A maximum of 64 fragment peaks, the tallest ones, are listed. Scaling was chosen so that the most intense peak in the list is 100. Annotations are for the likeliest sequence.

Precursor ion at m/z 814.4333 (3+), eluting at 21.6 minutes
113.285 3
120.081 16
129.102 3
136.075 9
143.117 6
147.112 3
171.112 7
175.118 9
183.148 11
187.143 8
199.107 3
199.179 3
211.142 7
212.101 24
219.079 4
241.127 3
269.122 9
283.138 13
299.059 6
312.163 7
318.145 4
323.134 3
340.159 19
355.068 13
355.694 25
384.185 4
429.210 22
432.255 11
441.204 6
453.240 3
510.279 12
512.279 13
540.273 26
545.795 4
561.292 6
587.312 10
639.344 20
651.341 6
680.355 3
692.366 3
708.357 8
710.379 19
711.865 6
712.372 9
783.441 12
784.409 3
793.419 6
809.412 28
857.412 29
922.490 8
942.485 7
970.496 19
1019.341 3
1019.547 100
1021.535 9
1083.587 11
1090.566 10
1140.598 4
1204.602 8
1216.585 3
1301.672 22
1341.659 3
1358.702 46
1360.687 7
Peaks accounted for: y1+ +R (175.118) | y4+ +SGL (432.255) | y5+ +E (561.292) | y6+ +F (708.357) | y7+ +T (809.412) | y8+ +I (922.490) | y9+ +P (1019.547) | y9++ (510.279) | y10+ +A (1090.566) | y10++ (545.795) | y11+ +N (1204.602) | y12+ +P (1301.672) | y12++ (651.341) | y13+ +G (1358.702) | b2+ +PT (199.107) | b5+ +GGA (384.185) | b6+ +G (441.204) | b7+ +V (540.273) | b8+ +V (639.344) | b9+ +A (710.379) | b10+ +M[Oxidation] (857.412) | b11+ +L (970.496) | b12+ +I (1083.587) | b13+ +G (1140.598) | y8-NH3++ (453.240) | y13-NH3+ (1341.659) | y15-NH3++ (784.409) | y18-H2O++ (942.485) | b9-H2O+ (692.366) | b10-CH4SO+ (793.419) | a2+ (171.112) | a7+ (512.279) | PI-CO internal (183.148) | PI internal (211.142) | PN internal (212.101) | AM[Oxidation] internal (219.079) | GPN internal (269.122) | PNA internal (283.138) | VAM[Oxidation] internal (318.145) | GPNA internal (340.159) | imm(F) (120.081)
Suggested sequence: PTGGAGVVAM[Oxidation]LIGPNAPITFESGLR
Confidence: 0.99
Modified residues: oxidation on M10; Chemical formula: C108H177N29O33S; Calculated monoisotopic mass: 2440.2784 Da; Precursor error: -0.1 ppm; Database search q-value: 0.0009

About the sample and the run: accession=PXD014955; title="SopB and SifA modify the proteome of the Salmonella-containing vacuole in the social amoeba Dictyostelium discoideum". Organisms in this study: Dictyostelium discoideum and Salmonella enterica subsp. enterica serovar Typhimurium str. 14028S. Conditions of this sample: fraction: gel slice 6. Proteins were proteolysed with trypsin. Tandem mass spectra were obtained on Q Exactive by means of HCD fragmentation.